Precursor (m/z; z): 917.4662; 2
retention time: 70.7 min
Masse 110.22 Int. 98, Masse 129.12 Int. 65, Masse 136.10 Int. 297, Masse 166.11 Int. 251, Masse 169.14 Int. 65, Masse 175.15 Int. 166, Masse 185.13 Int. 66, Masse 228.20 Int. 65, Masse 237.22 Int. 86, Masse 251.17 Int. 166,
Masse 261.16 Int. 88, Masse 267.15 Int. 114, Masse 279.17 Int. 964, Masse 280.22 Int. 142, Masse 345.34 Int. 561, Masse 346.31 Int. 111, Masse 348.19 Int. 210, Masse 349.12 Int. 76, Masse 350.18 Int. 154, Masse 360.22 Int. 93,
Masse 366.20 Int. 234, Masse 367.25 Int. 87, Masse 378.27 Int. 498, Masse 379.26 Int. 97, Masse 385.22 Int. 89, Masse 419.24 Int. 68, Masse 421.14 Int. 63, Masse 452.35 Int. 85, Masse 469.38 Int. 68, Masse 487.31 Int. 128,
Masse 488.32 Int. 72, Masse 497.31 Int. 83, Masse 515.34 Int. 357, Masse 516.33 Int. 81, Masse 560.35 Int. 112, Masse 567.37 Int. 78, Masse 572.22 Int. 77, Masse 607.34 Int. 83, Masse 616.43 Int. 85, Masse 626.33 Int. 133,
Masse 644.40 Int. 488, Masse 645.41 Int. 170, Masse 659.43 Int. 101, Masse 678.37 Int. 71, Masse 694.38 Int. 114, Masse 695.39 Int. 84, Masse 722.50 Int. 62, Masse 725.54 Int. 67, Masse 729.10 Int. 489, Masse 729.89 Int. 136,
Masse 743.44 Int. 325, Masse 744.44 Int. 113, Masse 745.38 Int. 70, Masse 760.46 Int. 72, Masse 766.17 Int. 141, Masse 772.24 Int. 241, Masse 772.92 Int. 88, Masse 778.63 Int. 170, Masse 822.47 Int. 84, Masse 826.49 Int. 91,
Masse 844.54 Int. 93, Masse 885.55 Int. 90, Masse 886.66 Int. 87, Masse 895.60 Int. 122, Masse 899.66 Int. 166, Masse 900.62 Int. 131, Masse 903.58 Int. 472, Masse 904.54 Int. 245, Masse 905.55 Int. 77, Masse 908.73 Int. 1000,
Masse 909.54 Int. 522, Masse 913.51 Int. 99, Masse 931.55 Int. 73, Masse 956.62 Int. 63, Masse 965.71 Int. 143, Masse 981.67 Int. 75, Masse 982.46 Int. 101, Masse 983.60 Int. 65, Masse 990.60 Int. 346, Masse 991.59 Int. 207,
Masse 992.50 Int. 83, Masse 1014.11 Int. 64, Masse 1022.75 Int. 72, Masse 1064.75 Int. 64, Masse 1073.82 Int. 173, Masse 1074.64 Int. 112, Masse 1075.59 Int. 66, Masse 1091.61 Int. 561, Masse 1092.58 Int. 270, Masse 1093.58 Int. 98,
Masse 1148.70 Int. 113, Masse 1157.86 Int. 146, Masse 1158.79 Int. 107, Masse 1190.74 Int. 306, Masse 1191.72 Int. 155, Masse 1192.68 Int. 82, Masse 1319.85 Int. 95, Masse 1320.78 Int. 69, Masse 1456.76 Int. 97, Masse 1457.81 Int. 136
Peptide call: (fo)-HLVHEVTSPQAFDGLR
Conf.: probable
Formula: C81H124N24O25 | Calculated mass: 1832.9169 Da | Error: +0.5 ppm | Matched intensity: 62% | Cleavages seen: 12 of 15 | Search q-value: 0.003 | Measured neutral mass: 1832.918 Da
Ions assigned: {"immonium H": 110.22, "b1": 166.11, "y1": 175.15, "a2": 251.17, "b2-H2O": 261.16, "b2": 279.17, "y3": 345.34, "a3": 350.18, "b3-H2O": 360.22, "b3": 378.27, "b3 isotope": 379.26, "y8++": 452.35, "a4": 487.31, "b4-H2O": 497.31, "b4": 515.34, "b4 isotope": 516.33, "y5": 607.34, "a5": 616.43, "b5-H2O": 626.33, "b5": 644.40, "b5 isotope": 645.41, "y6": 678.37, "b6-H2O": 725.54, "y13++": 729.10, "b6": 743.44, "b6 isotope": 744.44, "y14++": 778.63, "b7-H2O": 826.49, "b7": 844.54, "y8-H2O": 885.55, "y8": 903.58, "y8 isotope": 904.54, "parent-H2O++": 908.73, "b8-H2O": 913.51, "b8": 931.55, "y9": 990.60, "y9 isotope": 991.59, "y10": 1091.61, "y10 isotope": 1092.58, "y11": 1190.74, "y11 isotope": 1191.72, "y12": 1319.85, "y12 isotope": 1320.78, "y13": 1456.76}

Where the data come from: The digesting enzyme was trypsin. Spectra from Orbitrap Fusion, fragmentation method HCD. Low-resolution MS/MS; allow 0.5 m/z on fragment masses.